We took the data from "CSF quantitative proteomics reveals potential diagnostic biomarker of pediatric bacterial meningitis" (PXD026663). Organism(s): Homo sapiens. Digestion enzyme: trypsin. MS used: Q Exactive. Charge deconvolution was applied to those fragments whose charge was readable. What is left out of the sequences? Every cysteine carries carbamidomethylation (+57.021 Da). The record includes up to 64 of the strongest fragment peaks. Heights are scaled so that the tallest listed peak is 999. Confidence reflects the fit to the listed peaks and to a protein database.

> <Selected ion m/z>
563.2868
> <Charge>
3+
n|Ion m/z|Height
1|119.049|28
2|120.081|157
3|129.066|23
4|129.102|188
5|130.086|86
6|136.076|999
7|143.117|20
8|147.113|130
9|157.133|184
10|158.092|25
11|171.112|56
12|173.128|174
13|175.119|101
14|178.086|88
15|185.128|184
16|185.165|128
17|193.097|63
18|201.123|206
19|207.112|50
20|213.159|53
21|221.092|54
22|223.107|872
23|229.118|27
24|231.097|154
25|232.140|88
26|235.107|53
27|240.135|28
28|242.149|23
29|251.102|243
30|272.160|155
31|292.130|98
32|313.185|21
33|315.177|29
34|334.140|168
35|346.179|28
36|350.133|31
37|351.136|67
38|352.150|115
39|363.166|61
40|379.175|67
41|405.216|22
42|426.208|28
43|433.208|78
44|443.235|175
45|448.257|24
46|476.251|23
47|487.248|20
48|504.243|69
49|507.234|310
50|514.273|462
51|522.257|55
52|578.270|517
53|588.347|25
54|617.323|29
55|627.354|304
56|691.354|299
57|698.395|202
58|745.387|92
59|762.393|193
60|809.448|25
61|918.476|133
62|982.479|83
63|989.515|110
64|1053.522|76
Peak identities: y1 at 175.119 | y2 at 232.140 | y3 at 379.175 | y4 at 507.234 | y5 at 578.270 | y6 at 691.354 | y6++ at 346.179 | y7 at 762.393 | y9 at 982.479 | y10 at 1053.522 | b2 at 251.102 | b3 at 352.150 | b5 at 522.257 | y1-NH3 at 158.092 | y3-CH4SO at 315.177 | y4-CH4SO at 443.235 | y5-CH4SO at 514.273 | y6-CH4SO at 627.354 | y7-CH4SO at 698.395 | y9-CH4SO at 918.476 | y10-CH4SO at 989.515 | b3-H2O at 334.140 | b4-H2O at 433.208 | b5-H2O at 504.243 | b6-H2O at 617.323 | b8-H2O at 745.387 | a2 at 223.107 | internal AG at 129.066 | internal VA-CO at 143.117 | internal AI-CO at 157.133 | internal VA at 171.112 | internal TV-CO at 173.128 | internal AI at 185.128 | internal GY-CO at 193.097 | internal TV at 201.123 | internal YA-CO at 207.112 | internal GY at 221.092 | internal YA at 235.107 | internal IAG at 242.149 | internal TVA at 272.160 | internal AGY at 292.130 | internal LAQ at 313.185 | internal AGYA at 363.166 | internal IAGY at 405.216 | immonium Y at 136.076
Likeliest peptide: SYTVAIAGYALAQM(+15.99)GR (99%)
Mass error: -0.8 ppm
Share of listed intensity explained: 85%
Bonds covered: 12 of 15
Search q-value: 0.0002
Protein match: Complement C3 (C3, P01024)
Protein positions: 1186-1201
Organism: Homo sapiens
Order not shown by the fragments: S1-Y2, V4-A5, G8-Y9